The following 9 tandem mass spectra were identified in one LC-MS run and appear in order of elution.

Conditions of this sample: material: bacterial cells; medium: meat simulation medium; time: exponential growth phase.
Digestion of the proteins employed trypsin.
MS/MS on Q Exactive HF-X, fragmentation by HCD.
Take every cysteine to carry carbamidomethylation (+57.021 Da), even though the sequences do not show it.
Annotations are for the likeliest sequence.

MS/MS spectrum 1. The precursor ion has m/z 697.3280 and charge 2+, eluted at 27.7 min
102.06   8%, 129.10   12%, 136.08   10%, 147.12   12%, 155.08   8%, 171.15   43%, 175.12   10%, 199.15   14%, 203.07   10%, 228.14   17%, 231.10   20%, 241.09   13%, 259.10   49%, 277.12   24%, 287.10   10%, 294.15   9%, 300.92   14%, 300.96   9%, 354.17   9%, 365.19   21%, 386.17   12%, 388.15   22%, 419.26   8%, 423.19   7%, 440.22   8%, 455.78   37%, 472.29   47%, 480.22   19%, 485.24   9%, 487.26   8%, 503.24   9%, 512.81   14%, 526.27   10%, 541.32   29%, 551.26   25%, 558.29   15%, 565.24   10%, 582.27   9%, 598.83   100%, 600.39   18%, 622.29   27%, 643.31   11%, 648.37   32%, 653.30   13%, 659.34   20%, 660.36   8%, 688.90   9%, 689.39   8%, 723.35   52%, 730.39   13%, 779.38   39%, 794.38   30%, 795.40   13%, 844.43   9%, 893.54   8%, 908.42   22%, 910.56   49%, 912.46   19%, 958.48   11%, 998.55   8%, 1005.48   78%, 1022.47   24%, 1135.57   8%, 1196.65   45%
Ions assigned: y1+ at 147.12 | y2+ at 294.15 | y3+ at 365.19 | y4+ at 480.22 | y5+ at 551.26 | y6+ at 622.29 | y7+ at 723.35 | y8+ at 794.38 | y9+ at 908.42 | y10+ at 1022.47 | b2+ at 259.10 | y1-H2O+ at 129.10 | y6-CH4SO+ at 558.29 | y7-CH4SO+ at 659.34 | y8-CH4SO+ at 730.39 | y9-CH4SO+ at 844.43 | y10-CH4SO+ at 958.48 | b2-H2O+ at 241.09 | b3-H2O+ at 354.17 | b6-H2O+ at 653.30 | a1+ at 102.06 | a2+ at 231.10
Likeliest peptide: EELNNATAADAM[+15.9949]K [secure, 99%]

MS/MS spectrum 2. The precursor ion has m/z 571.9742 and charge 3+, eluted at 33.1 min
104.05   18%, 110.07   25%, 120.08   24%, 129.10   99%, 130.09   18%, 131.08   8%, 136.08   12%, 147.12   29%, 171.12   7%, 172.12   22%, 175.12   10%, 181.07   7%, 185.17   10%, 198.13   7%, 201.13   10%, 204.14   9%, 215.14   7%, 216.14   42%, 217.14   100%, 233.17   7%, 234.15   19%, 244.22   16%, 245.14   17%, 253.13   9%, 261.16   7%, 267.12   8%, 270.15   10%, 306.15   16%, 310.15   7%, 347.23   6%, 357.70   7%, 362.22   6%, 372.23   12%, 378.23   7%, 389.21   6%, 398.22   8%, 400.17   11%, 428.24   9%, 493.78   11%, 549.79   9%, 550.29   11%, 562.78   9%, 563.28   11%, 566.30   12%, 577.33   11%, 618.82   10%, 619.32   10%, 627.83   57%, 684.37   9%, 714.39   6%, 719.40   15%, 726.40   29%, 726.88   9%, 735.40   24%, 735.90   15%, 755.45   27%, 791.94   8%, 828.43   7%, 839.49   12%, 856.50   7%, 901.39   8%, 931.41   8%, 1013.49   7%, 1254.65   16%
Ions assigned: y1+ at 147.12 | y2+ at 234.15 | y3+ at 347.23 | y5+ at 577.33 | y6+ at 714.39 | y6++ at 357.70 | y7+ at 828.43 | y11+ at 1254.65 | y11++ at 627.83 | y14++ at 791.94 | b2+ at 245.14 | y1-H2O+ at 129.10 | y1-NH3+ at 130.09 | y2-H2O+ at 216.14 | y11-H2O++ at 618.82 | y11-NH3++ at 619.32 | y13-NH3++ at 726.88 | a2+ at 217.14 | parent-NH3+++ at 566.30 | internal IS at 201.13 | immonium M at 104.05 | immonium H at 110.07
Likeliest peptide: MISKPTDLNHTEISK [secure, 99%]
Likely co-fragmented peptide: SAFINTIHNK/2 at m/z 572.82, with y2+ at 261.16 | b3+ at 306.15 | y3+ at 398.22 | y6+ at 726.40 | y7+ at 839.49

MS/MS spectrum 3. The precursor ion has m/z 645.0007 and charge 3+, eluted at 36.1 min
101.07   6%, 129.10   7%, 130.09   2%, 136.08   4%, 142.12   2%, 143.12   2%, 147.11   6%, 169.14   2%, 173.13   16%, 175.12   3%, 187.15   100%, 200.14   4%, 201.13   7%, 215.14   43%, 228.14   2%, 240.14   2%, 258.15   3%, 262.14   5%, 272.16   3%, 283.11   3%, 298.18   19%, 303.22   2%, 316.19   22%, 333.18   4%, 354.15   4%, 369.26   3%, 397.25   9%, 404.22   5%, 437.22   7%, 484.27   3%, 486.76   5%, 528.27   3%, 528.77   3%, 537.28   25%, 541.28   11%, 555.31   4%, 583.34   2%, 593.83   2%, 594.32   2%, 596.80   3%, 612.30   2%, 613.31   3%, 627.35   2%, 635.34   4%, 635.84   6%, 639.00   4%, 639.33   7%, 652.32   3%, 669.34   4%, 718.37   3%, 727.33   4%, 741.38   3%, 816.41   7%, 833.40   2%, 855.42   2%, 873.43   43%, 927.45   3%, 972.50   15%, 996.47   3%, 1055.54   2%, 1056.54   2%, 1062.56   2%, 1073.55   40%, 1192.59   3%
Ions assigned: y1+ at 175.12 | y4+ at 484.27 | y5+ at 555.31 | y6+ at 718.37 | y7+ at 833.40 | y8+ at 996.47 | y10+ at 1192.59 | y10++ at 596.80 | b3-NH3+ at 283.11 | b4-NH3+ at 354.15 | a1+ at 101.07 | parent-H2O+++ at 639.00 | parent-NH3+++ at 639.33 | immonium Y at 136.08
Likeliest peptide: QGNAIEKPVYDYAAHTR [probable, 90%]
Likely co-fragmented peptide: TITVGFQHAADK/2 at m/z 644.35, with y1+ at 147.11 | b2+ at 215.14 | y2+ at 262.14 | b3+ at 316.19 | y3+ at 333.18 | y4+ at 404.22 | y5+ at 541.28 | y6+ at 669.34 | y7+ at 816.41 | y8+ at 873.43 | y9+ at 972.50 | y10+ at 1073.55

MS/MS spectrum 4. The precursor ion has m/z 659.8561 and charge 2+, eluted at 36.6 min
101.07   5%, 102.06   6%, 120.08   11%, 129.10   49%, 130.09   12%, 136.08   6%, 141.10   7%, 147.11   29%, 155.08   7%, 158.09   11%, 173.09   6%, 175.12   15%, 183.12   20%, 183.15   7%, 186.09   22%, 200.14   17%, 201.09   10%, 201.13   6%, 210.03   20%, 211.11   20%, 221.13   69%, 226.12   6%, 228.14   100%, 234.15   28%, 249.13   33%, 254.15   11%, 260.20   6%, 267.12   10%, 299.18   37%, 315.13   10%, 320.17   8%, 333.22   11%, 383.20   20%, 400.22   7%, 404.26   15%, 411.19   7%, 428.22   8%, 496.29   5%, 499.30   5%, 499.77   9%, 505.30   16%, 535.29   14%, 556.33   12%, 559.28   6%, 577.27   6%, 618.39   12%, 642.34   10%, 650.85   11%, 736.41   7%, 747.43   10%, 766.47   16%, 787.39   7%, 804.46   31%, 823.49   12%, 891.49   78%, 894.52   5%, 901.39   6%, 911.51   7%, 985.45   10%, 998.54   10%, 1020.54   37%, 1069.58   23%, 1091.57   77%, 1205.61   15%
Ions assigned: y1+ at 147.11 | y2+ at 234.15 | y3+ at 333.22 | y4+ at 404.26 | y5+ at 505.30 | y6+ at 618.39 | y7+ at 747.43 | y8+ at 804.46 | y9+ at 891.49 | y10+ at 1020.54 | y11+ at 1091.57 | y12+ at 1205.61 | b2+ at 228.14 | b3+ at 299.18 | y1-H2O+ at 129.10 | y1-NH3+ at 130.09 | b2-NH3+ at 211.11 | b4-NH3+ at 411.19 | a2+ at 200.14 | parent-H2O++ at 650.85 | internal TA-H2O at 155.08 | internal NA-CO at 158.09 | internal TA at 173.09 | internal NA at 186.09 | internal AE at 201.09 | internal NAE at 315.13 | immonium E at 102.06
Likeliest peptide: INAESGELTAVSK [secure, 99%]

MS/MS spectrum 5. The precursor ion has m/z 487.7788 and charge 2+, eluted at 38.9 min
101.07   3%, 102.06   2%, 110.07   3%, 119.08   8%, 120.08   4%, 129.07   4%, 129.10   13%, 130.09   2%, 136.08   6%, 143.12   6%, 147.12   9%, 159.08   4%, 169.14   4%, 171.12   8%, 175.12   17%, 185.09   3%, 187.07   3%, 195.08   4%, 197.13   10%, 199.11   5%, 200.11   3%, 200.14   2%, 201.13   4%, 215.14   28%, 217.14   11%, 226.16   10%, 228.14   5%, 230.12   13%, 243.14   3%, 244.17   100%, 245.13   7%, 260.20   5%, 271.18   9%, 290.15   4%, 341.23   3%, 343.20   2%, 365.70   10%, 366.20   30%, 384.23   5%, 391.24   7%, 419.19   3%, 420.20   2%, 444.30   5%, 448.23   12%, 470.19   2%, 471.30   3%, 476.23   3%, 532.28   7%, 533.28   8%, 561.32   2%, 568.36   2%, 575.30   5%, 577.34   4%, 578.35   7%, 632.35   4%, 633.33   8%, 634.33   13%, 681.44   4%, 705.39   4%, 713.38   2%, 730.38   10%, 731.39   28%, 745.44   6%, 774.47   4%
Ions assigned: y1+ at 147.12 | y4+ at 448.23 | y5+ at 561.32 | y6+ at 632.35 | y7+ at 745.44 | b2+ at 230.12 | b3+ at 343.20 | y1-H2O+ at 129.10 | y1-NH3+ at 130.09 | y4-CH4SO+ at 384.23 | y6-CH4SO+ at 568.36 | y7-CH4SO+ at 681.44 | immonium Q at 101.07
Likeliest peptide: TQLALPGM[+15.9949]K [probable, 90%]

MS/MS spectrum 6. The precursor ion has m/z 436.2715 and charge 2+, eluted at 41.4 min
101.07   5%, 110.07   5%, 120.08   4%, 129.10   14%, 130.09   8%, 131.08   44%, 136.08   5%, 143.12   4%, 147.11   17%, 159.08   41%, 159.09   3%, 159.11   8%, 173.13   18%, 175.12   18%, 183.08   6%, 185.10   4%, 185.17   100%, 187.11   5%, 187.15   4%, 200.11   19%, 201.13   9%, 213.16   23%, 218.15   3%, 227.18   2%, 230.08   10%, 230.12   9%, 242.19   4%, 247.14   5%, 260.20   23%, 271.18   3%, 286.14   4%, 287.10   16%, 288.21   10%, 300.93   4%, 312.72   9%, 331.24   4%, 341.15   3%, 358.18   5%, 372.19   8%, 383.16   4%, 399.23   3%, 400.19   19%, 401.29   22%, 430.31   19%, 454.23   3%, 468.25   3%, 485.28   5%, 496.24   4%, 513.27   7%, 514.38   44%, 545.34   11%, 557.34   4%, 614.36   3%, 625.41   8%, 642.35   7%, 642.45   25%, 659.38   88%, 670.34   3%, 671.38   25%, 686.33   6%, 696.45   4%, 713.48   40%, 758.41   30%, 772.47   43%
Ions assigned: y1+ at 147.11 | y2+ at 260.20 | y4+ at 430.31 | y5+ at 545.34 | y6+ at 659.38 | y7+ at 772.47 | b2+ at 213.16 | y1-H2O+ at 129.10 | y1-NH3+ at 130.09 | y2-H2O+ at 242.19 | y6-NH3+ at 642.35 | a2+ at 185.17 | internal DGI at 286.14 | internal NDG at 287.10 | internal DGIL at 399.23 | internal LNDG at 400.19
Likeliest peptide: VLNDGILK [secure, 99%]
Likely co-fragmented peptide: SAAQIILR/2 at m/z 436.28, with b2+ at 159.08 | y1+ at 175.12 | b3+ at 230.12 | y2+ at 288.21 | b4+ at 358.18 | y3+ at 401.29 | y4+ at 514.38 | y6+ at 713.48

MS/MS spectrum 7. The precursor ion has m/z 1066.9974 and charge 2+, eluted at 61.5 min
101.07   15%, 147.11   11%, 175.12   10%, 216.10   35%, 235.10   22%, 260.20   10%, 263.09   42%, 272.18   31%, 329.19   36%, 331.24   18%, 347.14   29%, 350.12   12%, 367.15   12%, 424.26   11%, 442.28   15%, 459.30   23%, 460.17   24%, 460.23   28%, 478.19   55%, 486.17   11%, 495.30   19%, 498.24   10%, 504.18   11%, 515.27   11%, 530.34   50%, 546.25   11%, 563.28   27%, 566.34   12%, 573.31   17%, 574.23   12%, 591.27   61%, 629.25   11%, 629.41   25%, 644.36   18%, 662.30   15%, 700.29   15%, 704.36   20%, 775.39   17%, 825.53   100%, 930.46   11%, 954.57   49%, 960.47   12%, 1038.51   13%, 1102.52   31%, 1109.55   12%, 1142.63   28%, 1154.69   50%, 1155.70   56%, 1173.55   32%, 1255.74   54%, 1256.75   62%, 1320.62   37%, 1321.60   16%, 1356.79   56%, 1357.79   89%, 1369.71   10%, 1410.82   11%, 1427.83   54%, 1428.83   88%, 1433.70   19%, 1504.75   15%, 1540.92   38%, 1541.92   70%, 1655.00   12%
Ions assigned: y1+ at 175.12 | y7+ at 930.46 | y9+ at 1102.52 | y10+ at 1173.55 | y11+ at 1320.62 | y12+ at 1433.70 | y13+ at 1504.75 | b8+ at 629.25 | b9+ at 700.29 | y9-CH4SO+ at 1038.51 | y10-CH4SO+ at 1109.55 | y12-CH4SO+ at 1369.71 | a2+ at 101.07
Likeliest peptide: GAAGGDEAALFAGDLFNM[+15.9949]YAR [probable, 90%]
Likely co-fragmented peptide: MMSQILATTSLEPVVAQAIK/2 at m/z 1066.10, with y1+ at 147.11 | y2+ at 260.20 | b2+ at 263.09 | y3+ at 331.24 | b3+ at 350.12 | y4+ at 459.30 | b4+ at 478.19 | y5+ at 530.34 | b5+ at 591.27 | b6+ at 704.36 | b7+ at 775.39 | y8+ at 825.53 | y9+ at 954.57 | y11+ at 1154.69 | y12+ at 1255.74 | y13+ at 1356.79 | y14+ at 1427.83 | y15+ at 1540.92

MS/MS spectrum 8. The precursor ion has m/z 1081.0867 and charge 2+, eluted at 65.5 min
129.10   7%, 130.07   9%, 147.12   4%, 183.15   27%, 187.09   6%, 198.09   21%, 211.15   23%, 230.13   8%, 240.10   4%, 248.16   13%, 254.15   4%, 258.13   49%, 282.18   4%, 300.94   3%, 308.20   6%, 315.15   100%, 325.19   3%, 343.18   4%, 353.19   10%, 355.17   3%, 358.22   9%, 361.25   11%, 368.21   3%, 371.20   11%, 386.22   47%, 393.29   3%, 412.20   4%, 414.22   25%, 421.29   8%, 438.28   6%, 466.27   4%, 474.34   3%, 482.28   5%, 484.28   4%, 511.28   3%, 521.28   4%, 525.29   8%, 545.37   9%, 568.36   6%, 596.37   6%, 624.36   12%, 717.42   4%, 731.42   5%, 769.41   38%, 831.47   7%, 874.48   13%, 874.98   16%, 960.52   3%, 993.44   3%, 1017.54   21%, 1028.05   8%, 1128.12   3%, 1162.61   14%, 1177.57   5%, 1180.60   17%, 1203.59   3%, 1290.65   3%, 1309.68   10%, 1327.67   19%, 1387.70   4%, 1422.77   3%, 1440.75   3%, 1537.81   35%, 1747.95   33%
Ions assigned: y1+ at 147.12 | y2+ at 248.16 | y3+ at 361.25 | y4+ at 474.34 | y5+ at 545.37 | y7+ at 717.42 | y8+ at 831.47 | y9+ at 960.52 | y10+ at 1017.54 | y11+ at 1180.60 | y12+ at 1327.67 | y13+ at 1440.75 | y14+ at 1537.81 | y14++ at 769.41 | y16+ at 1747.95 | y16++ at 874.48 | b2+ at 258.13 | b3+ at 315.15 | b4+ at 414.22 | b5+ at 511.28 | b6+ at 624.36 | y1-H2O+ at 129.10 | a2+ at 230.13 | a4+ at 386.22 | a6+ at 596.37 | internal PL-CO at 183.15 | internal PL at 211.15 | internal GVP at 254.15 | internal PLP at 308.20 | internal WGV at 343.18 | internal PIF at 358.22 | internal PLPI at 421.29 | internal PIFY at 521.28 | internal PLPIF at 568.36 | internal PLPIFY at 731.42 | y16++ isotope at 874.98
Likeliest peptide: AWGVPLPIFYGENGDAIITK [secure, 99%]

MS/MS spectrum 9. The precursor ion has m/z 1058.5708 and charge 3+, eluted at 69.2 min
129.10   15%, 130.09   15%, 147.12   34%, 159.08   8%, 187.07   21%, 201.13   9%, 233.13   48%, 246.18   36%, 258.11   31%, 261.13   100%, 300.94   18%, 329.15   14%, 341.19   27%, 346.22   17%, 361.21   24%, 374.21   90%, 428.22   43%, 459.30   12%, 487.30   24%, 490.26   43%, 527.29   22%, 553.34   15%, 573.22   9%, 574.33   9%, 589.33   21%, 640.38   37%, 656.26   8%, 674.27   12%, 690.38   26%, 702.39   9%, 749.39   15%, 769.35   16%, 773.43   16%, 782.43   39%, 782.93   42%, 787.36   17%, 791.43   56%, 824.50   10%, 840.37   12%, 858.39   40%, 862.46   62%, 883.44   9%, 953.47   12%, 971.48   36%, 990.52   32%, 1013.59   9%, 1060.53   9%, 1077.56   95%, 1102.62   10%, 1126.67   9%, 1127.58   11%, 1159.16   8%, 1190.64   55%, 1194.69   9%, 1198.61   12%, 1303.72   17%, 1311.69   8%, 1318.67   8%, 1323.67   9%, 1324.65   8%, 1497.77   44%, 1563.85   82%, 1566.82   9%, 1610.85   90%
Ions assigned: y1+ at 147.12 | y2+ at 246.18 | y3+ at 361.21 | y4+ at 490.26 | y5+ at 589.33 | y6+ at 690.38 | y7+ at 791.43 | y8+ at 862.46 | y9+ at 990.52 | y10+ at 1077.56 | y11+ at 1190.64 | y12+ at 1303.72 | y14+ at 1563.85 | y14++ at 782.43 | b2+ at 187.07 | b3+ at 258.11 | b4+ at 329.15 | b6+ at 573.22 | b7+ at 674.27 | b8+ at 787.36 | b9+ at 858.39 | b10+ at 971.48 | b15+ at 1497.77 | b15++ at 749.39 | b16+ at 1610.85 | y1-H2O+ at 129.10 | y1-NH3+ at 130.09 | y10-NH3+ at 1060.53 | y14-H2O++ at 773.43 | b7-H2O+ at 656.26 | b8-H2O+ at 769.35 | b10-H2O+ at 953.47 | a2+ at 159.08 | internal IS at 201.13 | internal PY-CO at 233.13 | internal PY at 261.13 | internal PDK at 341.19 | internal IPY at 374.21 | internal SPDK at 428.22 | internal IPYI at 487.30 | internal PDKVI at 553.34 | internal PYILS at 574.33 | internal PYILSQ at 702.39 | y14++ isotope at 782.93
Likeliest peptide: DAAADETLAISPDKVIPYILSQATTVEDVK [secure, 99%]